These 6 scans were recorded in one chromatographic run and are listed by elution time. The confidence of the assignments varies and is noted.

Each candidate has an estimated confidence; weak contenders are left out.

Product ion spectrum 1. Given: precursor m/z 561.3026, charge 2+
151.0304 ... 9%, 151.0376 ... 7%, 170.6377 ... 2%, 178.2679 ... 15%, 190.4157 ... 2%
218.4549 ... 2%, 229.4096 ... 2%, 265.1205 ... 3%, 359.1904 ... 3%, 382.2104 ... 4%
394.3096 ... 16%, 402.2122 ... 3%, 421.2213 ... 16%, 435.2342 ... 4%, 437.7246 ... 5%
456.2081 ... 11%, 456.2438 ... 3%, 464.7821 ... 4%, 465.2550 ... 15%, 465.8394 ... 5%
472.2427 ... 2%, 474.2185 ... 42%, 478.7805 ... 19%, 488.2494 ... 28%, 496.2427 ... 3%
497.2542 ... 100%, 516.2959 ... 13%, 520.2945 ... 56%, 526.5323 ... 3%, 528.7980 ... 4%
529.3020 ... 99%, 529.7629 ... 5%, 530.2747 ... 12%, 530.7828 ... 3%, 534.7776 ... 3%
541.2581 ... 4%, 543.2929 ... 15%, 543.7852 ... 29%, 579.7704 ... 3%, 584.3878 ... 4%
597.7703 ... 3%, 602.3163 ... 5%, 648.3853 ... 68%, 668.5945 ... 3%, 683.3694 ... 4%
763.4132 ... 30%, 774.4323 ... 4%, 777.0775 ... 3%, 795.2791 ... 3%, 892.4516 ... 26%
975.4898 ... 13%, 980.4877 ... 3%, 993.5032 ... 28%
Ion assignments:
265.12	y2+
359.19	b3+
382.21	y6++
421.22	y3+
437.72	y7-H2O++
456.21	b4-H2O+
465.26	y8-CH4SO++
472.24	internal EDKV
474.22	b4+
478.78	b8++
488.25	y8-H2O++
497.25	y8++
520.29	y4+
529.30	precursor-CH4SO++
584.39	y5-CH4SO+
602.32	b5+
648.39	y5+
683.37	b6-H2O+
763.41	y6+
892.45	y7+
975.49	y8-H2O+
993.50	y8+
Leading candidate: KTEDKVRVM(ox)
Confidence: near certain, 99%
Next best: none

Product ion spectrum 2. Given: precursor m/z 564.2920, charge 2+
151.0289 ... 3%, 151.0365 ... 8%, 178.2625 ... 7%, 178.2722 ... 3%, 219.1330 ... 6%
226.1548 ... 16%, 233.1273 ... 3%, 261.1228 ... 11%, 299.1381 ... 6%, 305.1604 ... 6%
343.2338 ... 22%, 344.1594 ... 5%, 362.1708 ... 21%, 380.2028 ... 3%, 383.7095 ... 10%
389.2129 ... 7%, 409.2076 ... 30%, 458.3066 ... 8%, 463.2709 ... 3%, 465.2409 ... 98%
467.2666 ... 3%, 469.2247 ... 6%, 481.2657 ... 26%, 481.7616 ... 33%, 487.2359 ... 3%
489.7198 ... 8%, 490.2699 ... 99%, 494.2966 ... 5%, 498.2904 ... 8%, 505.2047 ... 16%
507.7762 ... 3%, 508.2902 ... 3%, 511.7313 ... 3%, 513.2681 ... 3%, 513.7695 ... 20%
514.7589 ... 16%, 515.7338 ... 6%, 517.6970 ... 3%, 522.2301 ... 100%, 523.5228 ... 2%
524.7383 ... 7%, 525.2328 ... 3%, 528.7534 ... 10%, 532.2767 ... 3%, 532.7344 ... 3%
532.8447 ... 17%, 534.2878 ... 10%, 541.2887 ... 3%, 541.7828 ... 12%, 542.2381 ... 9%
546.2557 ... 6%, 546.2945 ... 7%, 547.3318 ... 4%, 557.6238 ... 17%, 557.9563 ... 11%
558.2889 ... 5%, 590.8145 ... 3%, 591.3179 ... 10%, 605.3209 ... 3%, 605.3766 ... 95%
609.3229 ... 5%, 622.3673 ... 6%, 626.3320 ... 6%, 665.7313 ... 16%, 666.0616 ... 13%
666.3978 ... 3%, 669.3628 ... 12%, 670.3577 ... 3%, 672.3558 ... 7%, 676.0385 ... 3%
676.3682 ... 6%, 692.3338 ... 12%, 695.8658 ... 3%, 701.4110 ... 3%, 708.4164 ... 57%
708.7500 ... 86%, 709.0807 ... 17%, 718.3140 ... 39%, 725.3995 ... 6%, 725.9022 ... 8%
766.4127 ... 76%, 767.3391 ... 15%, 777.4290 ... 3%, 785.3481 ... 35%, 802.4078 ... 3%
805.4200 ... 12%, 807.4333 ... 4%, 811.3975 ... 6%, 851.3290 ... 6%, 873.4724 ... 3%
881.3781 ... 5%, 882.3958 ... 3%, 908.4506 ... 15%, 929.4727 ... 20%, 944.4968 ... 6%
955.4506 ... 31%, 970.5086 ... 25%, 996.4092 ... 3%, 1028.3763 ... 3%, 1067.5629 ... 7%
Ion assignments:
343.23	y3+
344.16	b3-H2O+
362.17	b3+
383.71	y6++
465.24	y7++
513.77	y8++
669.36	y5+
766.41	y6+
767.34	b6-H2O+
785.35	b6+
882.40	b7+
929.47	y7+
Leading candidate: TPYPYYPKV
Confidence: near certain, 99%
Next best: none
Likely co-fragmented peptide: RYSDGLLRF (2+, m/z 563.80): b4+ 522.23, y5+ 605.38, b6+ 692.33, b7+ 805.42, y7+ 807.43

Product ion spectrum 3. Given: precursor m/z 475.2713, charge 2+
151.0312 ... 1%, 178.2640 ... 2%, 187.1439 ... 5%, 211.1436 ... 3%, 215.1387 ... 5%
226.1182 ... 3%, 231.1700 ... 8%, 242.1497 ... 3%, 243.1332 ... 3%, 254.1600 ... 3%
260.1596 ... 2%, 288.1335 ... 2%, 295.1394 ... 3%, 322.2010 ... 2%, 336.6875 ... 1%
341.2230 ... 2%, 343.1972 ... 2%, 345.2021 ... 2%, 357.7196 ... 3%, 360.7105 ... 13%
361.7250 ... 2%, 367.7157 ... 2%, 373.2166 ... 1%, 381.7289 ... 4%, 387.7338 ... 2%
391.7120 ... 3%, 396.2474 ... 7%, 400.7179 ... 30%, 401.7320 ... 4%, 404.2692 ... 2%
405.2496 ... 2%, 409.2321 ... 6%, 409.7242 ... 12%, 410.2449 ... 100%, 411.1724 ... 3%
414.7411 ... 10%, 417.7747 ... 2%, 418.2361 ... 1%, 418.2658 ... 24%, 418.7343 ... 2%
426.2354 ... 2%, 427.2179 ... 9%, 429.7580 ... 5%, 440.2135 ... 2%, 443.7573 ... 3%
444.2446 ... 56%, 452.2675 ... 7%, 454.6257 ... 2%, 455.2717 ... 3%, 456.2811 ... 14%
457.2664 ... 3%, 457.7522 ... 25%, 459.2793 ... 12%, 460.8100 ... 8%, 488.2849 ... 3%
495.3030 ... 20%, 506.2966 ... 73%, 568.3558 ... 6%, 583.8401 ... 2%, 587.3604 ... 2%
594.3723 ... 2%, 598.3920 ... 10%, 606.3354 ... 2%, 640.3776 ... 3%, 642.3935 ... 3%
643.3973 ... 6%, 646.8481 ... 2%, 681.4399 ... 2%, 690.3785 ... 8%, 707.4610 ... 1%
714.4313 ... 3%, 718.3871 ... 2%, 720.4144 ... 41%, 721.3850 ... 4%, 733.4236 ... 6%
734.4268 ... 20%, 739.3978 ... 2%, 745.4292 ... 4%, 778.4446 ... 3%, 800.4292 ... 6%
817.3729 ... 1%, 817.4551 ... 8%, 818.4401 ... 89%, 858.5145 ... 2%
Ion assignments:
211.14	b2+
242.15	y2-H2O+
243.13	y2-NH3+
260.16	y2+
405.25	b4+
426.24	y4-H2O+
427.22	y4-NH3+
444.24	y4+
488.28	b5-H2O+
506.30	b5+
690.38	b7+
721.39	y7-H2O+
739.40	y7+
800.43	b8-H2O+
818.44	b8+
Leading candidate: LPPPTPSQI
Confidence: near certain, 99%
Next best: none

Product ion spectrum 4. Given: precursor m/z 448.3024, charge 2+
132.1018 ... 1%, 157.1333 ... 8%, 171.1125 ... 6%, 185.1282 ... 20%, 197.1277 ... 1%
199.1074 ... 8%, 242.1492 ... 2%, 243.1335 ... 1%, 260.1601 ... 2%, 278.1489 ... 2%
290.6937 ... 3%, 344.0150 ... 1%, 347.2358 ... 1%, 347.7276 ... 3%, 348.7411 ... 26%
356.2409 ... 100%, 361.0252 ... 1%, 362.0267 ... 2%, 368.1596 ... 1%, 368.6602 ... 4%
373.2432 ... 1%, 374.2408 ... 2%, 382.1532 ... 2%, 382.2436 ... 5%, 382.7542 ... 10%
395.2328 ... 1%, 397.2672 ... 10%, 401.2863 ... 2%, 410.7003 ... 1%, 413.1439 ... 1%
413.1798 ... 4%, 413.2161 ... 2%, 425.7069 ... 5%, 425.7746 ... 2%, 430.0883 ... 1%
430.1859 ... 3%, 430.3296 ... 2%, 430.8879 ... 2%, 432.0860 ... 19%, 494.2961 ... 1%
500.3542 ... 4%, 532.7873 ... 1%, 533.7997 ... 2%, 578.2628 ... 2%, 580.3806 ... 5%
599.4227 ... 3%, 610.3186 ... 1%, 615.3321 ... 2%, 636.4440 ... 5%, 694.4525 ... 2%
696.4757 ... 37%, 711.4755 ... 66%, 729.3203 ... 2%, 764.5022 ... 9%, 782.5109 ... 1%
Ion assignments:
132.10	y1+
157.13	a2+
185.13	b2+
197.13	b4-NH3++
242.15	y2-H2O+
243.13	y2-NH3+
260.16	y2+
347.73	y6-NH3++
356.24	y6++
373.24	y3+
374.24	b7-NH3++
382.75	b7++
580.38	internal PKILQ
636.44	b6+
694.45	y6-NH3+
711.48	y6+
764.50	b7+
782.51	y7+
Leading candidate: IAPKILQL
Confidence: toss-up, 50%
Next best: IAPKLLQI (toss-up, 50%)
Mass alone cannot separate the I and L versions.
Likely co-fragmented peptide: TPPVVLRL (2+, m/z 447.79): b2+ 199.11, y3+ 401.29, b5+ 494.30, y4+ 500.35, y5+ 599.42, y6+ 696.48

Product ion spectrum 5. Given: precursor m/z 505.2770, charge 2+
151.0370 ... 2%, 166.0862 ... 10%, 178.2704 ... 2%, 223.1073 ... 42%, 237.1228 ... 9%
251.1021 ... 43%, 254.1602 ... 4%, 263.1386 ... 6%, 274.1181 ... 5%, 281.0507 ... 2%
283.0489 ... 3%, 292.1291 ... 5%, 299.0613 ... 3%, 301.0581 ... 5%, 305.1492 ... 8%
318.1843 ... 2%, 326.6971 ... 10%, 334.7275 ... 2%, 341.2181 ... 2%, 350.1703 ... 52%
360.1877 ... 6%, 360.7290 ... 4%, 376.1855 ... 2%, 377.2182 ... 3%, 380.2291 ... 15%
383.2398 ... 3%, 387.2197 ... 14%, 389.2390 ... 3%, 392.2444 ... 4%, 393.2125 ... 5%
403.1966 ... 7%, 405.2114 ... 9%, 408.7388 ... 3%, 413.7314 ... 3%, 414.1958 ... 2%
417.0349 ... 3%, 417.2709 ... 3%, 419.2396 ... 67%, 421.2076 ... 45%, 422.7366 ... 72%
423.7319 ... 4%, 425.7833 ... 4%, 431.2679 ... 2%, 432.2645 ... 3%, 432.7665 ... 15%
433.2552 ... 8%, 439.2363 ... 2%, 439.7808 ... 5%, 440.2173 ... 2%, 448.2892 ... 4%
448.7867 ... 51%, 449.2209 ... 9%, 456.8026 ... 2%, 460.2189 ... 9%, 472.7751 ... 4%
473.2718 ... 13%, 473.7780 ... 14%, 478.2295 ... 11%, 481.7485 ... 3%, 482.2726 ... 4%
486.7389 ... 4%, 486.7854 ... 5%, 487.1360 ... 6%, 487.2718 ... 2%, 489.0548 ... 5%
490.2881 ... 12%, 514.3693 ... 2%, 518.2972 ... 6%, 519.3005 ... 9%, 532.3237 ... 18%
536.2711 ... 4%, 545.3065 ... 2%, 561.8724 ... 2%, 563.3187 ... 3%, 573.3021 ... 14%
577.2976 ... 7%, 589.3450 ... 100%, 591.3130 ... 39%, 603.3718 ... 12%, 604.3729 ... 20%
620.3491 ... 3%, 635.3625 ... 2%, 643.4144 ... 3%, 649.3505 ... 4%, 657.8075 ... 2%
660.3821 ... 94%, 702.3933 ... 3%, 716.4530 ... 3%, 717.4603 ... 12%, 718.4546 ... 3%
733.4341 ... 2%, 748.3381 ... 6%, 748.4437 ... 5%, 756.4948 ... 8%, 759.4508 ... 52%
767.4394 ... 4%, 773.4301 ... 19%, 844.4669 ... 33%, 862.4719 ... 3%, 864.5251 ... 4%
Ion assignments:
166.09	y1+
223.11	a2+
251.10	b2+
254.16	internal PR
263.14	internal YV
341.22	internal VAGL
350.17	b3+
380.23	y7++
393.21	a4+
403.20	b4-H2O+
413.73	b8-H2O++
419.24	y3+
421.21	b4+
422.74	b8++
460.22	b5-H2O+
478.23	b5+
532.32	y4+
563.32	a6+
573.30	b6-H2O+
589.35	y5+
591.31	b6+
660.38	y6+
759.45	y7+
844.47	b8+
Leading candidate: SYVAGLPRF
Confidence: near certain, 99%
Next best: none

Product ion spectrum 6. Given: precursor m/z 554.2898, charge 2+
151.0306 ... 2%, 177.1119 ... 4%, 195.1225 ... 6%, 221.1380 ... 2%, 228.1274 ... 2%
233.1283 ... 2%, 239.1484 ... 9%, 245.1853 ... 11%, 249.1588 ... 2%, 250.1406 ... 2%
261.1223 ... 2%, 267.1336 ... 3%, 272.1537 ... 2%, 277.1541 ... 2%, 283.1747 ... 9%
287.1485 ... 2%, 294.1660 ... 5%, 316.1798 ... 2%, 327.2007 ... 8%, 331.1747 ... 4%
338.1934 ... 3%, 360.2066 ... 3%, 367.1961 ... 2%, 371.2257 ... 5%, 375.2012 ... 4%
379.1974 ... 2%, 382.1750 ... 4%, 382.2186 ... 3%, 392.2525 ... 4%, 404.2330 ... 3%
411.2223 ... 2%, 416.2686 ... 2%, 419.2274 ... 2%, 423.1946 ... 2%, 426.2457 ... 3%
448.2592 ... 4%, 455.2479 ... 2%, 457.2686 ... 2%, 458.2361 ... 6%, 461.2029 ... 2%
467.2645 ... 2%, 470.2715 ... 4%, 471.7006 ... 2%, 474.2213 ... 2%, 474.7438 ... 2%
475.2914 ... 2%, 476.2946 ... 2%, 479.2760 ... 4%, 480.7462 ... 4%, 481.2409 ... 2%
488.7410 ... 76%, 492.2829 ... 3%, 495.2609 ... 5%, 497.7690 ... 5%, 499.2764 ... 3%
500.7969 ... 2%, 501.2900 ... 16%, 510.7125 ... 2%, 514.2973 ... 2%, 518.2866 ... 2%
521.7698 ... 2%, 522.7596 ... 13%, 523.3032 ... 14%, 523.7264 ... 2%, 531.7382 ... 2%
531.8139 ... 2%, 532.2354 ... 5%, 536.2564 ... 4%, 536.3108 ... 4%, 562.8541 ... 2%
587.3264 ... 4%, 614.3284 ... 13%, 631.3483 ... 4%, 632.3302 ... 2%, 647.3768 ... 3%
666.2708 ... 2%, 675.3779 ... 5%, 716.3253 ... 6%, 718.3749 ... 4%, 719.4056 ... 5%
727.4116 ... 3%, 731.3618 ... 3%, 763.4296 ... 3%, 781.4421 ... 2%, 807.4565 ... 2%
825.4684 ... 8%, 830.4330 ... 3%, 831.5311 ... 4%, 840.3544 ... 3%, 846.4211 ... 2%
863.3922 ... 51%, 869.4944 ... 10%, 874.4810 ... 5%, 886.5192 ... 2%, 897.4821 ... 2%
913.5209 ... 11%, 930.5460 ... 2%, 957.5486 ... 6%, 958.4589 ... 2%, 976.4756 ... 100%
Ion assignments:
233.13	a2+
245.19	y2+
261.12	b2+
392.25	y3+
461.20	b4+
475.29	y4-H2O+
647.38	y6+
716.33	b7+
863.39	b8+
958.46	b9-H2O+
976.48	b9+
Leading candidate: YPAEGPTFLI
Confidence: near certain, 99%
Next best: none
Likely co-fragmented peptide: EYVPEIVNF (2+, m/z 555.28): y3+ 379.20, y4+ 492.28, y6+ 718.37, b6+ 731.36, b7+ 830.43

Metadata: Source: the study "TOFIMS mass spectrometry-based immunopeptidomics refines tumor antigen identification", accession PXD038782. The analysed material came from Homo sapiens. Experimental condition: extract: HLA ligand immunoaffinity purification; method: Orbitrap Fusion Lumos DDA. Undigested sample; no protease applied. Ion dissociation was performed by CID.